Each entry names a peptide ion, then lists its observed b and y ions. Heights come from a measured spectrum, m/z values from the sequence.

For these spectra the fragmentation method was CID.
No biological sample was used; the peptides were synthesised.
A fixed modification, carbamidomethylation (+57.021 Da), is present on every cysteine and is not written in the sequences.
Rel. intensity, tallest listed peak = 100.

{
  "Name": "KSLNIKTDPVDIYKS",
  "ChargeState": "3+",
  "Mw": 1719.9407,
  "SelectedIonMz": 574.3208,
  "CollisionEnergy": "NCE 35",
  "mz": [199.108,216.134,234.145,313.163,329.218,342.724,362.697,393.248,397.208,411.224,443.261,450.761,468.737,499.287,510.292,519.261,548.822,556.345,583.309,606.335,625.319,639.851,662.877,684.440,696.872,724.388,744.409,753.414,785.488,796.930,808.456,821.440,900.515,936.467,997.568,1037.515],
  "i": [2,2,6,2,2,2,3,3,7,28,15,96,2,9,18,2,11,54,3,34,16,4,12,11,3,3,69,14,3,100,20,88,20,5,1,6],
  "assignment": ["y3²⁺","b2","y2","y5²⁺","b3","b6²⁺","y6²⁺","b7²⁺","y3","y7²⁺","b4","b8²⁺","y8²⁺","b9²⁺","y4","y9²⁺","b10²⁺","b5","y10²⁺","b11²⁺","y5","y11²⁺","b12²⁺","b6","y12²⁺","y6","b13²⁺","y13²⁺","b7","y14²⁺","b14²⁺","y7","b8","y8","b9","y9"]
}

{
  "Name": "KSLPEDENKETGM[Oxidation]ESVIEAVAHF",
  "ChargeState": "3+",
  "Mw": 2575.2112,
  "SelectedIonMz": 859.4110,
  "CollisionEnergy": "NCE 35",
  "mz": [303.145,329.218,374.182,400.195,457.217,473.251,544.288,555.314,585.786,624.800,636.309,653.311,664.820,670.341,673.330,703.835,738.338,768.356,786.414,799.383,802.859,832.403,846.375,885.483,889.425,895.909,913.426,952.451,953.946,972.515,1011.460,1016.973,1041.521,1052.491,1075.981,1101.557,1124.507,1137.544,1170.564,1181.049,1206.073,1224.565,1248.593,1271.611,1305.614,1328.633,1406.662,1535.705,1604.711],
  "i": [14,8,9,1,1,6,9,3,7,2,3,3,2,17,17,5,6,9,29,13,22,21,7,10,7,20,13,16,16,21,13,21,10,29,7,30,100,77,3,20,3,52,3,2,8,2,8,2,1],
  "assignment": ["y2","b3","y3","b7²⁺","b8²⁺","y4","y5","b5","b10²⁺","y11²⁺","b11²⁺","y12²⁺","b12²⁺","b6","y6","y13²⁺","b13²⁺","y14²⁺","y7","b7","b14²⁺","y15²⁺","b15²⁺","y8","y16²⁺","b16²⁺","b8","b17²⁺","y17²⁺","y9","y18²⁺","b18²⁺","b9","b19²⁺","y19²⁺","y10","y20²⁺","b21²⁺","b10","y21²⁺","b22²⁺","y22²⁺","y11","b11","y12","b12","y13","y14","b14"]
}

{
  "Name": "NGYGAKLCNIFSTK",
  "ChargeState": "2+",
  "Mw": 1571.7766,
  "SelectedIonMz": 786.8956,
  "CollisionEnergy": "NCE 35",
  "mz": [248.160,335.193,352.690,392.156,463.194,482.261,546.269,555.802,591.289,595.345,619.832,663.319,701.363,704.373,709.388,713.843,729.874,864.403,869.419,978.446,982.503,1091.530,1110.598,1238.656,1325.631,1426.678],
  "i": [5,21,3,1,4,37,3,6,37,15,4,2,6,47,26,6,57,11,90,7,100,26,2,24,8,8],
  "assignment": ["y2","y3","b7²⁺","b4","b5","y4","b10²⁺","y9²⁺","b6","y5","y11²⁺","b12²⁺","y12²⁺","b7","y6","b13²⁺","y13²⁺","b8","y7","b9","y8","b10","y9","y11","b12","b13"]
}